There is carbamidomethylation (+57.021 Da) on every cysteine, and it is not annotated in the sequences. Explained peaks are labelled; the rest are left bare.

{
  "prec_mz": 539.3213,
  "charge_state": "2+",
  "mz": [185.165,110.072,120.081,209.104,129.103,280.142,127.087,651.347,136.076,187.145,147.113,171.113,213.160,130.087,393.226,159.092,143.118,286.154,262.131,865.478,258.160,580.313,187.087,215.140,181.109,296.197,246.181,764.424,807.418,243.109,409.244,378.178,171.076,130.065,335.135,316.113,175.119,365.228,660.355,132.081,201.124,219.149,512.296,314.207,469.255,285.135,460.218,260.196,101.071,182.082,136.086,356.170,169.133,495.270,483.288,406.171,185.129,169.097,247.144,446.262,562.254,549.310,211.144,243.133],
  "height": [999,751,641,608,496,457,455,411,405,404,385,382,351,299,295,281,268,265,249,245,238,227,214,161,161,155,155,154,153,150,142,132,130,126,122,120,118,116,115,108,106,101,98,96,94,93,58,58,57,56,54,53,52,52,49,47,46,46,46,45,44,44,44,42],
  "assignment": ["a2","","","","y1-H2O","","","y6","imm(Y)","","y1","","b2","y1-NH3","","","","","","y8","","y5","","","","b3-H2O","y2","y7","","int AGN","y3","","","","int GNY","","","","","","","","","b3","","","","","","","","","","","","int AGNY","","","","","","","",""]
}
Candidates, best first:
1. VLTLAGNYVK | confident
PTMs: none
Formula: C50H84N12O14
Protein: AP-1 complex subunit gamma (NCU04121, Q1K7M9)
Position in protein: 430-439
Organism: Neurospora crassa

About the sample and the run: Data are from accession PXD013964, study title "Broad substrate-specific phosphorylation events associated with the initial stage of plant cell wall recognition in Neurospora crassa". Organism(s): Neurospora crassa. Conditions of this sample: strain: FGSC 2489; genotype: wild type; medium: Vogel's salts, pre-grown on 2% sucrose; treatment: cellobiose; dose: 0.5%; time: 2 minute. The sample was digested using trypsin. MS/MS acquired on Q Exactive.